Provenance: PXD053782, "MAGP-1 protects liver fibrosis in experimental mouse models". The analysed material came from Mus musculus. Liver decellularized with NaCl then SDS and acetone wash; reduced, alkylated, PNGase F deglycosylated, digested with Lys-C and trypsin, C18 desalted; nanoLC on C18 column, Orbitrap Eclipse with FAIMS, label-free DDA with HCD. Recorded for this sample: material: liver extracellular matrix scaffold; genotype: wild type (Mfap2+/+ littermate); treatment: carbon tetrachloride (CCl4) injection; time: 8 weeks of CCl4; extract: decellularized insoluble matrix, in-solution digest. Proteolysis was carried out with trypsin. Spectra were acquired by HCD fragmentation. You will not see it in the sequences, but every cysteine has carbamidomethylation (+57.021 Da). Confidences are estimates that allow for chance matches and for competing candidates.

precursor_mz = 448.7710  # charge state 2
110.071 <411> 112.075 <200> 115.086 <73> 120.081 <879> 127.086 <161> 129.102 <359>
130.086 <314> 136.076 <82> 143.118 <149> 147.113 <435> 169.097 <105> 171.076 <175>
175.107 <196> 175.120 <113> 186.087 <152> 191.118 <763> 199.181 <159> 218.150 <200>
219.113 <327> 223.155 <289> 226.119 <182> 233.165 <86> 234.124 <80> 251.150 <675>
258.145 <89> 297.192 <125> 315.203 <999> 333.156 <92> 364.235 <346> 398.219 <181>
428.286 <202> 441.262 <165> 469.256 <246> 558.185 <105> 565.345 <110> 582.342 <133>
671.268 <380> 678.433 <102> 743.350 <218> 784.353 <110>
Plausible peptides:
1. AFLHIPAK - 0.99
Modified residues: none
Molecular formula: C44H69N11O9
Theoretical neutral mass: 895.5280 Da
Precursor mass error: -0.6 ppm
Species: Mus musculus
Neutral mass: 895.527 Da
Order not fixed by the main ion series: A1-F2
Marked peaks: 110.071 Imm-H | 120.081 Imm-F | 129.102 y1-18 | 130.086 y1-17 | 147.113 y1 | 169.097 int(PA) | 191.118 a2 | 218.150 y2 | 219.113 b2 | 223.155 int(LH-28) | 251.150 int(LH) | 297.192 y3-18 | 315.203 y3 | 364.235 int(LHI) | 398.219 int(FLH) | 428.286 y4 | 441.262 a4 | 469.256 b4 | 565.345 y5 | 582.342 b5 | 678.433 y6